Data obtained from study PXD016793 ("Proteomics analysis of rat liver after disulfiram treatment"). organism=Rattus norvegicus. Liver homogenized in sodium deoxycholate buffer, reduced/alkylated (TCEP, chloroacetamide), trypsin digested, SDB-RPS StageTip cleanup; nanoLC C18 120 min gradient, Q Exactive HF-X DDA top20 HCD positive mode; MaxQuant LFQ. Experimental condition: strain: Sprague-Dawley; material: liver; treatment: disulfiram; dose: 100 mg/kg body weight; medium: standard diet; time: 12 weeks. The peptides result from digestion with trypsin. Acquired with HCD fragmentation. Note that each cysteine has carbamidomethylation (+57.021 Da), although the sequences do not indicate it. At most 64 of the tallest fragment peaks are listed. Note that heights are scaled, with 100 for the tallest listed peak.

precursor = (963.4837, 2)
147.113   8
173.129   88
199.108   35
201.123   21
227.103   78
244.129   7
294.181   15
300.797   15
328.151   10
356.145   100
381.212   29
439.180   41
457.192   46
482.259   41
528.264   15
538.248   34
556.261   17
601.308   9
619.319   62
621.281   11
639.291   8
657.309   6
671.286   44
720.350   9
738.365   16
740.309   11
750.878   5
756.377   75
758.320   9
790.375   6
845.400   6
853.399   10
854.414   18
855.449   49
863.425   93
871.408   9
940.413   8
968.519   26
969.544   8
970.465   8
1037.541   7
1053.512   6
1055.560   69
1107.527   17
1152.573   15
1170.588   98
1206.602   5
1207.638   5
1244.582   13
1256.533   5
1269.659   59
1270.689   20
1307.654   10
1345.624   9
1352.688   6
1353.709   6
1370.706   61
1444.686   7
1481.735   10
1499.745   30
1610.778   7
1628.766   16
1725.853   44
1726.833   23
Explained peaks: 147.113 y1, 173.129 a2, 199.108 internal PE-CO, 201.123 b2, 227.103 internal PE, 294.181 y2, 356.145 internal PEE, 381.212 y3, 457.192 internal PEET, 482.259 y4, 528.264 a5, 538.248 b5-H2O, 556.261 b5, 601.308 y5-H2O, 619.319 y5, 639.291 b6-H2O, 657.309 b6, 671.286 internal PEETVD, 738.365 b7-H2O, 756.377 b7, 853.399 b8-H2O, 854.414 y15-H2O++, 855.449 y7, 863.425 y15++, 871.408 b8, 1037.541 y9-H2O, 1053.512 b10-H2O, 1055.560 y9, 1152.573 b11-H2O, 1170.588 b11, 1269.659 y11, 1307.654 b12, 1352.688 y12-H2O, 1370.706 y12, 1481.735 y13-H2O, 1499.745 y13, 1610.778 y14-H2O, 1725.853 y15
Best hit: SLPEETVDSIVHHTSFK [0.99]
Formula: C85H132N22O29; Error: -0.1 ppm; Share of listed intensity explained: 82%; Bond coverage: 13 of 16; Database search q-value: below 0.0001; Protein: Sulfotransferase 1A1 (Sult1a1, P17988); Residues: 210-226; Taxon: Rattus norvegicus; Order not fixed by the main ion series: S1-L2, P3-E4, S9-I10